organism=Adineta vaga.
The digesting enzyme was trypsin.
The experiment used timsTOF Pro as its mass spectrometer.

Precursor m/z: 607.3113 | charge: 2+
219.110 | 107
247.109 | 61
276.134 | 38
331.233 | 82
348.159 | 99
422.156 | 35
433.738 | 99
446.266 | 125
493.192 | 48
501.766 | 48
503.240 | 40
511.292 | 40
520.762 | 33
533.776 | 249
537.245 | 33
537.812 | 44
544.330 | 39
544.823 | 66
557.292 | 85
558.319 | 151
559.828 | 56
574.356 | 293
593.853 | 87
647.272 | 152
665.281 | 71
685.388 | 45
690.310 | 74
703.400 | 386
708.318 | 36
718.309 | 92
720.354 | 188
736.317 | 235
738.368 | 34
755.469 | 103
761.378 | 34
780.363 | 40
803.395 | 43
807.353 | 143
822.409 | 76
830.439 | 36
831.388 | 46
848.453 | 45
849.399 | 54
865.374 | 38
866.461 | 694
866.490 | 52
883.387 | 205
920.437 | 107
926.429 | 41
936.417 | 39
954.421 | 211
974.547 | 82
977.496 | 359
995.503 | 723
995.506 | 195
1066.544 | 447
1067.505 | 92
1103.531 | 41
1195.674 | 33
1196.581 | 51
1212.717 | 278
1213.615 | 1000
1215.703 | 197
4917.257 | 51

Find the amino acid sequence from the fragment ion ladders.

The precursor has m/z 607.3113 and charge 2+, which gives a neutral mass of 1212.608 Da.

y ladder from the C-terminus, baseline water + proton = 19.018:
y 331.233: +312.215 = a gap consistent with R + R
y 446.266: +115.033 = D
y 574.356: +128.090 = K
y 703.400: +129.044 = E
y 866.461: +163.061 = Y
y 995.503: +129.042 = E
y 1066.544: +71.041 = A
The last y ion falls 147.07 short of MH+, which corresponds to F

b ladder from the N-terminus, baseline proton = 1.007:
b2 219.110: +218.103 = maybe A + F; order not shown
b3 348.159: +129.049 = E
b 883.387: +535.228 = an unresolved gap
b 954.421: +71.034 = A
b 1067.505: +113.084 = L/I
From the last b ion to the whole peptide (MH+ - H2O): 128.10 = K

The match is FAEYEKDALK (calculated mass 1212.603 Da). The masses do not tell L from I, so that choice is not read from the ladders.

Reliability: high
Annotation: b2 at 219.110; y3 at 331.233; b3 at 348.159; internal-EYE at 422.156; y7^2+ at 433.738; y4 at 446.266; internal-AEYE at 493.192; y9^2+ at 533.776; y5 at 574.356; y6-H2O at 685.388; y6 at 703.400; y7-H2O at 848.453; b7-H2O at 865.374; y7 at 866.461; b7 at 883.387; a8 at 926.429; b8-H2O at 936.417; b8 at 954.421; y8-H2O at 977.496; y8 at 995.503; y9 at 1066.544; b9 at 1067.505; p at 1213.615